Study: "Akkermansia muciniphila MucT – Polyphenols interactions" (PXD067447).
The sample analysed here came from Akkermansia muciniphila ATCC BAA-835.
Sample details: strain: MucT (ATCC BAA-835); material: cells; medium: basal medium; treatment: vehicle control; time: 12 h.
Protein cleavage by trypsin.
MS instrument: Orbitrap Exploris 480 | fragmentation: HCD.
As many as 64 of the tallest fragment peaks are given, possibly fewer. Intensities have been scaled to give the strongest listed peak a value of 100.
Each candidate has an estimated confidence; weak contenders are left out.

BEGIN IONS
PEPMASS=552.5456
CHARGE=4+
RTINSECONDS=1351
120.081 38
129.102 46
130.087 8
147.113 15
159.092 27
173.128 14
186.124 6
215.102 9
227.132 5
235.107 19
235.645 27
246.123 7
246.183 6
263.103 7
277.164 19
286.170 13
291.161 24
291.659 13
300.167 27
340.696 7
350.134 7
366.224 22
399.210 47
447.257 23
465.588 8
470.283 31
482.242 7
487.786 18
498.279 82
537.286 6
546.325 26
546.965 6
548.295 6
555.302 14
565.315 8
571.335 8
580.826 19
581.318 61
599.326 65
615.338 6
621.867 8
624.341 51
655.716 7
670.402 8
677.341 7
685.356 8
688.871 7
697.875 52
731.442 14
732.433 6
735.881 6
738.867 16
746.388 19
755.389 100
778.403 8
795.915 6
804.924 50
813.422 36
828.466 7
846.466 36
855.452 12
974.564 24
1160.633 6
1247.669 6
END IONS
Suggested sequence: ARGNVTVDFSWKDGKVSNVK [99%]
PTMs: none | Elemental formula: C97H155N29O30 | Monoisotopic mass: 2206.1495 Da | Explained intensity: 85% | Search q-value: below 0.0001 | Taxon: Akkermansia muciniphila | Neutral mass: 2206.153 Da | Residues whose order the peaks leave open: A1-N4, G14-K15, S17-N18
Matched peaks: 120.081 [immonium F], 129.102 [y1-H2O], 130.087 [y1-NH3], 147.113 [y1], 159.092 [immonium W], 186.124 [int(GK)], 215.102 [int(VD)], 235.107 [int(FS)], 246.183 [y2], 263.103 [int(DF)], 291.161 [b6-H2O²⁺], 300.167 [b6²⁺], 340.696 [b7-H2O²⁺], 350.134 [int(DFS)], 366.224 [y7²⁺], 399.210 [b4], 447.257 [y4], 465.588 [y12³⁺], 470.283 [a5], 487.786 [y9²⁺], 498.279 [b5], 546.325 [y5], 571.335 [a6], 580.826 [y10²⁺], 581.318 [b6-H2O], 599.326 [b6], 615.338 [y11-H2O²⁺], 624.341 [y11²⁺], 688.871 [y12-H2O²⁺], 697.875 [y12²⁺], 731.442 [y7], 738.867 [b13²⁺], 746.388 [y13-H2O²⁺], 755.389 [y13²⁺], 795.915 [y14-H2O²⁺], 804.924 [y14²⁺], 813.422 [b8], 828.466 [y8-H2O], 846.466 [y8], 855.452 [y15²⁺], 974.564 [y9], 1160.633 [y10], 1247.669 [y11]